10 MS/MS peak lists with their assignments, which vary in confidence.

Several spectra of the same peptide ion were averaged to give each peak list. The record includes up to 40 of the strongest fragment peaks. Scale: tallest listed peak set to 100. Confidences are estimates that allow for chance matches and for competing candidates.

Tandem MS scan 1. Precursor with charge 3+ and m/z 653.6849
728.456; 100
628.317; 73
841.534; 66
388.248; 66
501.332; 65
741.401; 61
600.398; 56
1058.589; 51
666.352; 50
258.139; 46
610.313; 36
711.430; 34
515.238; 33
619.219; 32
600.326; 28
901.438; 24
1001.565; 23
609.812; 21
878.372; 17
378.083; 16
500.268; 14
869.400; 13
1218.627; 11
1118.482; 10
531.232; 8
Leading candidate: SELQGLLC(+57.02)GC(+57.02)LQVIIQK (99%)
Annotation:
728.456; 100 [y6]
628.317; 73 [b6]
841.534; 66 [y7]
388.248; 66 [y3]
501.332; 65 [y4]
741.401; 61 [b7]
600.398; 56 [y5]
1058.589; 51 [y9]
666.352; 50 [y11^2+]
258.139; 46 [y2-17]
610.313; 36 [b6-18]
711.430; 34 [y6-17]
515.238; 33 [b5]
619.219; 32 [?]
600.326; 28 [a6]
901.438; 24 [b8]
1001.565; 23 [y8]
609.812; 21 [y10^2+]
878.372; 17 [?]
378.083; 16 [int C(+57.02)GC(+57.02)]
500.268; 14 [?]
869.400; 13 [?]
1218.627; 11 [y10]
1118.482; 10 [b10]
531.232; 8 [?]

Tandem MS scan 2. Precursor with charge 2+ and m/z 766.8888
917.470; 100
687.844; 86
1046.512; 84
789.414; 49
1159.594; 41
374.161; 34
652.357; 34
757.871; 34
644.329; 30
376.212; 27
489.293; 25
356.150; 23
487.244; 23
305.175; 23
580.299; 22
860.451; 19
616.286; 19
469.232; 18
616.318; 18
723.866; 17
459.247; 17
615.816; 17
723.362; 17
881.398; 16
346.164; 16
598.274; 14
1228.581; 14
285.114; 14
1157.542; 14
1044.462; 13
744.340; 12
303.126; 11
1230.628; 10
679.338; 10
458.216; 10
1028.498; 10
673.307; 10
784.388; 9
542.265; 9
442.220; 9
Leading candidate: SASGALEGAHYLATGK (99%)
Organism: Zea mays
Annotation:
917.470; 100 [y9]
687.844; 86 [y14^2+]
1046.512; 84 [y10]
789.414; 49 [y7]
1159.594; 41 [y11]
374.161; 34 [b5]
652.357; 34 [y6]
757.871; 34 [parent-18^2+]
644.329; 30 [y13^2+]
376.212; 27 [y4]
489.293; 25 [y5]
356.150; 23 [b5-18]
487.244; 23 [b6]
305.175; 23 [y3]
580.299; 22 [y11^2+]
860.451; 19 [y8]
616.286; 19 [b7]
469.232; 18 [b6-18]
616.318; 18 [y12^2+ iso1]
723.866; 17 [y15^2+ iso1]
459.247; 17 [a6]
615.816; 17 [y12^2+]
723.362; 17 [y15^2+]
881.398; 16 [b10]
346.164; 16 [a5]
598.274; 14 [b7-18]
1228.581; 14 [b13]
285.114; 14 [b4-18]
1157.542; 14 [b12]
1044.462; 13 [b11]
744.340; 12 [b9]
303.126; 11 [b4]
1230.628; 10 [y12]
679.338; 10 [y14-17^2+]
458.216; 10 [?]
1028.498; 10 [y10-18]
673.307; 10 [b8]
784.388; 9 [?]
542.265; 9 [?]
442.220; 9 [?]

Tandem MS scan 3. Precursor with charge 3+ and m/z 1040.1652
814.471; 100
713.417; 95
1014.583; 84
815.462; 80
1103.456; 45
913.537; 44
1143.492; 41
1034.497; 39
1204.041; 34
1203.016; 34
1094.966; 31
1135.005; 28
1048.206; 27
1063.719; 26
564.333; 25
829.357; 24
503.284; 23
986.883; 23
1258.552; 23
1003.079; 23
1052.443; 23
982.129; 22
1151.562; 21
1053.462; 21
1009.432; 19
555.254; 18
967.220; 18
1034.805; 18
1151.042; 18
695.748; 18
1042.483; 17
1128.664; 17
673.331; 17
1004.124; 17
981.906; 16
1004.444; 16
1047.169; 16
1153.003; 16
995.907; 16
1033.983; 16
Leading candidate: SSN(+0.98)GVEGEETDHNSLVDGYITVTPLGALSR (50%); or SSNGVEGEETDHN(+0.98)SLVDGYITVTPLGALSR (10%); or something else (40%)
The site of the modification is ambiguous.
Annotation (first sequence):
814.471; 100 [y8]
713.417; 95 [y7]
1014.583; 84 [y10]
815.462; 80 [y8 iso1]
1103.456; 45 [b21^2+]
913.537; 44 [y9]
1143.492; 41 [?]
1034.497; 39 [parent-17^3+]
1204.041; 34 [?]
1203.016; 34 [?]
1094.966; 31 [b21-17^2+]
1135.005; 28 [?]
1048.206; 27 [?]
1063.719; 26 [?]
564.333; 25 [y11^2+]
829.357; 24 [?]
503.284; 23 [y5]
986.883; 23 [?]
1258.552; 23 [?]
1003.079; 23 [?]
1052.443; 23 [?]
982.129; 22 [y28^3+]
1151.562; 21 [?]
1053.462; 21 [?]
1009.432; 19 [?]
555.254; 18 [?]
967.220; 18 [?]
1034.805; 18 [?]
1151.042; 18 [?]
695.748; 18 [?]
1042.483; 17 [?]
1128.664; 17 [?]
673.331; 17 [?]
1004.124; 17 [?]
981.906; 16 [?]
1004.444; 16 [?]
1047.169; 16 [?]
1153.003; 16 [b22^2+]
995.907; 16 [?]
1033.983; 16 [?]

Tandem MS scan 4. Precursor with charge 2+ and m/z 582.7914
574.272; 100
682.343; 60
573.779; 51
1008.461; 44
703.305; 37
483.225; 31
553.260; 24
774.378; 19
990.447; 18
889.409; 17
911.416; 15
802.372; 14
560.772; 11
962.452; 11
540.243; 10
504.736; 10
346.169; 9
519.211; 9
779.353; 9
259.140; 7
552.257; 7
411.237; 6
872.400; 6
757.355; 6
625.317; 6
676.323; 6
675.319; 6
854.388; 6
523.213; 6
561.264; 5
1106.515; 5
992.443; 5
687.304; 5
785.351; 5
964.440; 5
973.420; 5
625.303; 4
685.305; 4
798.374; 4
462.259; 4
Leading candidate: RPGGDGYVSTR (99%)
Annotation:
574.272; 100 [parent-17^2+]
682.343; 60 [y6]
573.779; 51 [parent-18^2+]
1008.461; 44 [y10]
703.305; 37 [b7]
483.225; 31 [b5]
553.260; 24 [?]
774.378; 19 [a8]
990.447; 18 [b10]
889.409; 17 [b9]
911.416; 15 [y9]
802.372; 14 [b8]
560.772; 11 [?]
962.452; 11 [a10]
540.243; 10 [b6]
504.736; 10 [y10^2+]
346.169; 9 [y3-17]
519.211; 9 [?]
779.353; 9 [y7-18]
259.140; 7 [y2-17]
552.257; 7 [?]
411.237; 6 [?]
872.400; 6 [?]
757.355; 6 [?]
625.317; 6 [y5]
676.323; 6 [?]
675.319; 6 [a7]
854.388; 6 [y8]
523.213; 6 [b6-17]
561.264; 5 [?]
1106.515; 5 [?]
992.443; 5 [?]
687.304; 5 [?]
785.351; 5 [b8-17]
964.440; 5 [?]
973.420; 5 [b10-17]
625.303; 4 [?]
685.305; 4 [b7-18]
798.374; 4 [?]
462.259; 4 [y4]

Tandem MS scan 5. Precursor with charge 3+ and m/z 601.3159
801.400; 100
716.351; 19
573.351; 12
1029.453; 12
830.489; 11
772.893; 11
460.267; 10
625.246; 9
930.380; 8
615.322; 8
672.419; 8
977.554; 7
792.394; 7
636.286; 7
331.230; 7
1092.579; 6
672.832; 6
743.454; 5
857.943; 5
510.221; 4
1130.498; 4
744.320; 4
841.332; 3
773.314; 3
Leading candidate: SLGLSDHDFSAVIEALK (99%)
Annotation:
801.400; 100 [y15^2+]
716.351; 19 [y13^2+]
573.351; 12 [y5]
1029.453; 12 [?]
830.489; 11 [y8]
772.893; 11 [y14^2+]
460.267; 10 [y4]
625.246; 9 [?]
930.380; 8 [?]
615.322; 8 [y11^2+]
672.419; 8 [y6]
977.554; 7 [y9]
792.394; 7 [y15-18^2+]
636.286; 7 [?]
331.230; 7 [y3]
1092.579; 6 [y10]
672.832; 6 [y12^2+]
743.454; 5 [y7]
857.943; 5 [y16^2+]
510.221; 4 [?]
1130.498; 4 [b11]
744.320; 4 [?]
841.332; 3 [?]
773.314; 3 [?]

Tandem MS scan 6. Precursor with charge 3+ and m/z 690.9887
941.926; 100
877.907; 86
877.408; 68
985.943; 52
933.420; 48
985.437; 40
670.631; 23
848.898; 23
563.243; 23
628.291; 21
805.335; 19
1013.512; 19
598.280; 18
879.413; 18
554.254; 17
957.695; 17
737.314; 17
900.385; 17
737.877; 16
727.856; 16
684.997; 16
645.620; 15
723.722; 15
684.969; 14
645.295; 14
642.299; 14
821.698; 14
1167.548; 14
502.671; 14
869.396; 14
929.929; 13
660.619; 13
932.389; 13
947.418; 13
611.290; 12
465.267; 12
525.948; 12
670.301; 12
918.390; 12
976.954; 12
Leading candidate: TSEGGWGLHDIINQN(+0.98)DWK (70%); or TSEGGWGLHDIIN(+0.98)QNDWK (15%); or TSEGGWGLHDIINQ(+0.98)NDWK (5%)
The site of the modification is ambiguous.
Annotation (first sequence):
941.926; 100 [y16^2+]
877.907; 86 [y15^2+ iso1]
877.408; 68 [y15^2+]
985.943; 52 [y17^2+ iso1]
933.420; 48 [y16-17^2+]
985.437; 40 [y17^2+]
670.631; 23 [?]
848.898; 23 [y14^2+]
563.243; 23 [y4]
628.291; 21 [y16^3+]
805.335; 19 [y6]
1013.512; 19 [?]
598.280; 18 [?]
879.413; 18 [?]
554.254; 17 [?]
957.695; 17 [?]
737.314; 17 [?]
900.385; 17 [?]
737.877; 16 [?]
727.856; 16 [?]
684.997; 16 [?]
645.620; 15 [?]
723.722; 15 [?]
684.969; 14 [parent-18^3+]
645.295; 14 [?]
642.299; 14 [y10^2+]
821.698; 14 [?]
1167.548; 14 [?]
502.671; 14 [?]
869.396; 14 [?]
929.929; 13 [?]
660.619; 13 [?]
932.389; 13 [?]
947.418; 13 [?]
611.290; 12 [?]
465.267; 12 [?]
525.948; 12 [?]
670.301; 12 [?]
918.390; 12 [?]
976.954; 12 [?]

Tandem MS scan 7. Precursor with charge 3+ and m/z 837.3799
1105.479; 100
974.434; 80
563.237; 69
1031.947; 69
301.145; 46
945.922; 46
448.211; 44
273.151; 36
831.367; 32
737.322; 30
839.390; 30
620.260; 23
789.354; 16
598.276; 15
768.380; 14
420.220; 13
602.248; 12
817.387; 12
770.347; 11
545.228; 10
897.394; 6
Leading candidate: SGGVFDGPC(+57.02)GSELDHGVAAVGYGSSK (90%)
Annotation:
1105.479; 100 [y22^2+]
974.434; 80 [y20^2+]
563.237; 69 [b6]
1031.947; 69 [y21^2+]
301.145; 46 [b4]
945.922; 46 [y19^2+]
448.211; 44 [b5]
273.151; 36 [a4]
831.367; 32 [parent-18^3+]
737.322; 30 [?]
839.390; 30 [?]
620.260; 23 [b7]
789.354; 16 [y24^3+]
598.276; 15 [y6]
768.380; 14 [y8]
420.220; 13 [a5]
602.248; 12 [b7-18]
817.387; 12 [y17^2+]
770.347; 11 [y23^3+]
545.228; 10 [b6-18]
897.394; 6 [y18^2+]

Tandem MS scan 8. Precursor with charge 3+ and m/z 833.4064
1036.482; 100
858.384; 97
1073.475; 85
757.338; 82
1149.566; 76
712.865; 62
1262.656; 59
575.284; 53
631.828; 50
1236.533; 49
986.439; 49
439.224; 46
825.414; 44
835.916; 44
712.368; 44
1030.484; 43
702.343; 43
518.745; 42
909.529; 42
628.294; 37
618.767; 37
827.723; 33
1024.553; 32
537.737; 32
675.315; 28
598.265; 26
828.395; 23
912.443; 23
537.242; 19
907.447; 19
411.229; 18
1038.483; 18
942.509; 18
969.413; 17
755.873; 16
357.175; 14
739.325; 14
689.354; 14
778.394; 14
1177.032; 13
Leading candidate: TSLHPEIEELLYSQTENTEHK (99%)
Organism: Zea mays
Annotation:
1036.482; 100 [b9]
858.384; 97 [y7]
1073.475; 85 [y9]
757.338; 82 [y6]
1149.566; 76 [b10]
712.865; 62 [?]
1262.656; 59 [b11]
575.284; 53 [b10^2+]
631.828; 50 [b11^2+]
1236.533; 49 [y10]
986.439; 49 [y8]
439.224; 46 [b4]
825.414; 44 [?]
835.916; 44 [?]
712.368; 44 [?]
1030.484; 43 [y17^2+]
702.343; 43 [?]
518.745; 42 [b9^2+]
909.529; 42 [?]
628.294; 37 [y5]
618.767; 37 [y10^2+]
827.723; 33 [parent-17^3+]
1024.553; 32 [?]
537.737; 32 [?]
675.315; 28 [y11^2+]
598.265; 26 [int PEIEE]
828.395; 23 [?]
912.443; 23 [?]
537.242; 19 [y9^2+]
907.447; 19 [b8]
411.229; 18 [a4]
1038.483; 18 [?]
942.509; 18 [?]
969.413; 17 [y8-17]
755.873; 16 [?]
357.175; 14 [?]
739.325; 14 [y6-18]
689.354; 14 [?]
778.394; 14 [b7]
1177.032; 13 [?]

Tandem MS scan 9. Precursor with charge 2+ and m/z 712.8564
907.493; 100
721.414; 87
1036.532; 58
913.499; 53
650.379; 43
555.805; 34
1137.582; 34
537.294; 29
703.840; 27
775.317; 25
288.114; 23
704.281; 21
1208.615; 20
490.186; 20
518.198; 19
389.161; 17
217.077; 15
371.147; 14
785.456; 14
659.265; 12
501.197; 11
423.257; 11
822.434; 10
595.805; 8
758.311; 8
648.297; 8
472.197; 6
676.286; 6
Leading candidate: TDATEWALNYIK (99%)
Annotation:
907.493; 100 [y7]
721.414; 87 [y6]
1036.532; 58 [y8]
913.499; 53 [?]
650.379; 43 [y5]
555.805; 34 [?]
1137.582; 34 [y9]
537.294; 29 [y4]
703.840; 27 [parent-18^2+]
775.317; 25 [b7]
288.114; 23 [b3]
704.281; 21 [b6]
1208.615; 20 [y10]
490.186; 20 [?]
518.198; 19 [b5]
389.161; 17 [b4]
217.077; 15 [b2]
371.147; 14 [b4-18]
785.456; 14 [?]
659.265; 12 [?]
501.197; 11 [?]
423.257; 11 [y3]
822.434; 10 [?]
595.805; 8 [y10-18^2+]
758.311; 8 [?]
648.297; 8 [?]
472.197; 6 [?]
676.286; 6 [a6]

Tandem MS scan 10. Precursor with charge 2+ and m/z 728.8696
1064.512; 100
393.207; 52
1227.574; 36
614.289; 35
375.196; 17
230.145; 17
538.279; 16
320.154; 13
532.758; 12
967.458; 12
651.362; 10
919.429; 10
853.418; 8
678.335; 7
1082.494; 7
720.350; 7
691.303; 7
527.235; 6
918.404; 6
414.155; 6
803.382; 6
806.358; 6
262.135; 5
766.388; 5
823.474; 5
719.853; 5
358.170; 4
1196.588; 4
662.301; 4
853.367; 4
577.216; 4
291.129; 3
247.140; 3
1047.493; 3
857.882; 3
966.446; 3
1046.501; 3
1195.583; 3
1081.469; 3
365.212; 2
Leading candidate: TKYPNSDIYLDK (99%)
Organism: Zea mays
Annotation:
1064.512; 100 [y9]
393.207; 52 [b3]
1227.574; 36 [y10]
614.289; 35 [y10^2+]
375.196; 17 [b3-18]
230.145; 17 [b2]
538.279; 16 [y4]
320.154; 13 [?]
532.758; 12 [y9^2+]
967.458; 12 [y8]
651.362; 10 [y5]
919.429; 10 [b8]
853.418; 8 [y7]
678.335; 7 [y11^2+]
1082.494; 7 [b9]
720.350; 7 [parent-17^2+]
691.303; 7 [?]
527.235; 6 [int PNSDI]
918.404; 6 [?]
414.155; 6 [int PNSD]
803.382; 6 [?]
806.358; 6 [b7]
262.135; 5 [y2]
766.388; 5 [y6]
823.474; 5 [?]
719.853; 5 [parent-18^2+]
358.170; 4 [?]
1196.588; 4 [?]
662.301; 4 [?]
853.367; 4 [?]
577.216; 4 [?]
291.129; 3 [?]
247.140; 3 [?]
1047.493; 3 [y9-17]
857.882; 3 [?]
966.446; 3 [?]
1046.501; 3 [y9-18]
1195.583; 3 [b10]
1081.469; 3 [?]
365.212; 2 [a3]

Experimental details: Sample source (organism): Zea mays. Frag. method: CID.